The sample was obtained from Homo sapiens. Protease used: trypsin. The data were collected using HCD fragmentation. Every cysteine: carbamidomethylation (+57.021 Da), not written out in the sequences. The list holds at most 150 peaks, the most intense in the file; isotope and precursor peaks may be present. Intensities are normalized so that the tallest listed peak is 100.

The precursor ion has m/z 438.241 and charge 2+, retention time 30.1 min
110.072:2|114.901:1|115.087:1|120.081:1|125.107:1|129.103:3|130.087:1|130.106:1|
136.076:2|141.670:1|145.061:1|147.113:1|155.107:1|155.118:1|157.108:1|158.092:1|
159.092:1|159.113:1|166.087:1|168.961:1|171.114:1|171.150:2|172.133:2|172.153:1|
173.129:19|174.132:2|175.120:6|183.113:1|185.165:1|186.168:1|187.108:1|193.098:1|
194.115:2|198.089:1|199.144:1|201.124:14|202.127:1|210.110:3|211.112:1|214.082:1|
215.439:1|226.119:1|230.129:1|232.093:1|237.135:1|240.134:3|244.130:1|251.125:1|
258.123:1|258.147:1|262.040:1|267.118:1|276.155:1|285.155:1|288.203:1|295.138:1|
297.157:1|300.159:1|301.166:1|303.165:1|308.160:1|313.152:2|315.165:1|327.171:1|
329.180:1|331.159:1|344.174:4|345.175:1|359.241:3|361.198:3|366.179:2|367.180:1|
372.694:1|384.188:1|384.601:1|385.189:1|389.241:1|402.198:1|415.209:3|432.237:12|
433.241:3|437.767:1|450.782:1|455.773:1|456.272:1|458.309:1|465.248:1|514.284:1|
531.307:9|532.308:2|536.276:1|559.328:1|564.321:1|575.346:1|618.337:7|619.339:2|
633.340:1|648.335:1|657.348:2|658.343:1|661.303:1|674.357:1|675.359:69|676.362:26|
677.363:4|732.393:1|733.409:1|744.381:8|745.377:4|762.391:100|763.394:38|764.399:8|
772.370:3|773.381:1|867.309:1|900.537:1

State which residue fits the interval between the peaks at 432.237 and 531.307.
Delta = 99.070; match: valine (V) (residue mass 99.068).

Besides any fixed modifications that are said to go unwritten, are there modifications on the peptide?
No, none to report.

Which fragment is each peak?
175.120: y1 +R
361.198: y2 +W
432.237: y3 +A
531.307: y4 +V
618.337: y5 +S
675.359: y6 +G
762.391: y7 +S
201.124: b2 +IS
258.147: b3 +G
157.108: y1-H2O
158.092: y1-NH3
344.174: y2-NH3
415.209: y3-NH3
514.284: y4-NH3
657.348: y6-H2O
329.180: y6-H2O²⁺
744.381: y7-H2O
372.694: y7-H2O²⁺
183.113: b2-H2O
240.134: b3-H2O
327.171: b4-H2O
173.129: a2
145.061: internal SG
159.113: internal SV-CO
171.114: internal VA
187.108: internal SV
214.082: internal SGS-H2O
226.119: internal GSV-H2O
230.129: internal AW-CO
232.093: internal SGS
244.130: internal GSV
258.123: internal AW
315.165: internal GSVA
159.092: Imm-W
174.132: a2+i
202.127: b2+i
345.175: y2-NH3+i
433.241: y3+i
532.308: y4+i
619.339: y5+i
676.362: y6+i
677.363: y6+2i
763.394: y7+i
764.399: y7+2i

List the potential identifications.
ISGSVAWR
ID confidence: 99%

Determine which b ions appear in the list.
b2 and b3.

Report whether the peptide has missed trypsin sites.
None present.